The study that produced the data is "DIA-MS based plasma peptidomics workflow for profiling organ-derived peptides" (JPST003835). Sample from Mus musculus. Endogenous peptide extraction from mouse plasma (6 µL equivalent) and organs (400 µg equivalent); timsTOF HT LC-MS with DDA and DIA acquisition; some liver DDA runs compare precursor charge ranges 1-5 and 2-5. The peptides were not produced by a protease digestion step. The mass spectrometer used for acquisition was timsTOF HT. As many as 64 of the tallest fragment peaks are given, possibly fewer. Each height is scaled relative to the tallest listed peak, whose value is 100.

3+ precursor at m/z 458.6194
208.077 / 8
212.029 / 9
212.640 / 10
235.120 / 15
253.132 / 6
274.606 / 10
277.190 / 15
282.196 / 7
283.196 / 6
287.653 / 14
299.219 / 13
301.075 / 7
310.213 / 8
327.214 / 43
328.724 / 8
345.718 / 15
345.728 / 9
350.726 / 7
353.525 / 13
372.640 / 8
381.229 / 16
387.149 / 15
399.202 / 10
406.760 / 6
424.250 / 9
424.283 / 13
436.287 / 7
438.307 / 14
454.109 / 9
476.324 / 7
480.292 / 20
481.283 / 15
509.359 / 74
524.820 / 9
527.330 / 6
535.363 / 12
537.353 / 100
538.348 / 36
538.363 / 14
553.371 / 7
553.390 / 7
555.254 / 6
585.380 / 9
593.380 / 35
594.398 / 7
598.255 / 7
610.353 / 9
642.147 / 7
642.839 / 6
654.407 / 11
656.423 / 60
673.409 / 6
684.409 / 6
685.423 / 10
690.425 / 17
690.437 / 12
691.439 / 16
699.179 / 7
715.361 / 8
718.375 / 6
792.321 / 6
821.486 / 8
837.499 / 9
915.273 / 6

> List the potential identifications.
RGLPLFPLVKPH [99%]

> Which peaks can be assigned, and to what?
212.640: b_4++ | 235.120: y_2-H2O | 253.132: y_2 | 299.219: a_3 | 310.213: PLV internal | 327.214: b_3 | 345.718: y_6++ | 381.229: y_3 | 438.307: PLVK internal | 480.292: y_4 | 509.359: a_5 | 535.363: PLVKP internal | 537.353: b_5 | 593.380: y_5 | 656.423: a_6 | 673.409: y_6-NH3 | 684.409: b_6 | 690.425: y_6 | 837.499: y_7